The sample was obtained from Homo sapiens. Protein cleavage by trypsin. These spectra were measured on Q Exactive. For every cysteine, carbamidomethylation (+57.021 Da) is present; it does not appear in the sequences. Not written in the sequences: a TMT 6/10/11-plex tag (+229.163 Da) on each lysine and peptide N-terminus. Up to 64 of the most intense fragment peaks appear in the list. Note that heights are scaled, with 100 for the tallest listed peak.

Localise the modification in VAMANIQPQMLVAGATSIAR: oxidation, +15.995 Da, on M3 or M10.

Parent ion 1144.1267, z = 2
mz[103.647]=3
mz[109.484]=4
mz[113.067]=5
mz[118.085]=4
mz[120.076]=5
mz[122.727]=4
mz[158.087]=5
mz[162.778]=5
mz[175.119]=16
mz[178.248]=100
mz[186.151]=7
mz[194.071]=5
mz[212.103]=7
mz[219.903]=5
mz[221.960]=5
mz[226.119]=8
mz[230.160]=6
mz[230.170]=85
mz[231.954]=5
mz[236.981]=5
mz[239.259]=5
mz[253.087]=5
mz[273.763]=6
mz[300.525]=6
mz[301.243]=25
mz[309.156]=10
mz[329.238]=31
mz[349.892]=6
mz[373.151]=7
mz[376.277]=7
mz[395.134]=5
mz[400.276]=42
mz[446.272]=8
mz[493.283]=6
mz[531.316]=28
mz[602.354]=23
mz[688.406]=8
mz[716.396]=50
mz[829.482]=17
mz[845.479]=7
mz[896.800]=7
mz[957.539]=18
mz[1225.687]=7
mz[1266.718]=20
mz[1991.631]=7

M10 accounts for b3 at 531.316, b4 at 602.354 and b5 at 716.396, which M3 cannot do. The site is M10: VAMANIQPQM[Oxidation]LVAGATSIAR.

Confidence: near certain
Annotation: 175.119 -> y1, 226.119 -> int QP, 230.170 -> cleaved tag, 301.243 -> a1, 329.238 -> b1, 400.276 -> b2, 446.272 -> y4, 531.316 -> b3, 602.354 -> b4, 688.406 -> a5, 716.396 -> b5, 829.482 -> b6, 845.479 -> y9, 957.539 -> b7, 1266.718 -> y13-CH4SO